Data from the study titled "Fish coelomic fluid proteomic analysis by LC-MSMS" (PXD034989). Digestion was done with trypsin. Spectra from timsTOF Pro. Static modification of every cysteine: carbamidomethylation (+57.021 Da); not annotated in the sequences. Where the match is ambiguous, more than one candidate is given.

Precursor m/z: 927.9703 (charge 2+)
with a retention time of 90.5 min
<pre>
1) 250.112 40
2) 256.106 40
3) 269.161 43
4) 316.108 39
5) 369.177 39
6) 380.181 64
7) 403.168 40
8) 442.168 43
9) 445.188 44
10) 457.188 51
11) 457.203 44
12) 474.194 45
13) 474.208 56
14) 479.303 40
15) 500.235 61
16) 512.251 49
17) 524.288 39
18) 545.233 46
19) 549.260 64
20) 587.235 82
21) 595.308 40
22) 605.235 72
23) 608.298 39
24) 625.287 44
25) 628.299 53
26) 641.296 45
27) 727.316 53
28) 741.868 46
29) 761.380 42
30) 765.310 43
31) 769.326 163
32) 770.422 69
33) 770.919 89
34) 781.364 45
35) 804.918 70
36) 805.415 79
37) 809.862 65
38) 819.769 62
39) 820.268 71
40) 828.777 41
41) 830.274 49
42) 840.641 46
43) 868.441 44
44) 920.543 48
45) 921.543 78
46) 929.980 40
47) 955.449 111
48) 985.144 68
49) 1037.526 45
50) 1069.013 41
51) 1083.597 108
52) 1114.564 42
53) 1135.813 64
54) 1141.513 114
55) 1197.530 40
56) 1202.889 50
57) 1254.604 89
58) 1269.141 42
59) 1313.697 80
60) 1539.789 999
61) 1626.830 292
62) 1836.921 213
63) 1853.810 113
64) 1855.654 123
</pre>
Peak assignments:
y8	920.543
y9 +Y	1083.597
y11 +TE	1313.697
y13 +PE	1539.789
y14 +S	1626.830
b6-H2O	625.287
Proposed peptide: DLSPETEYEISLFALK
How sure: probable
Modified residues: none
Calculated mass: 1853.9299 Da
Mass error: -2.1 ppm
Order taken from the database: D1-L2, P4-E5, T6-E7, E9-K16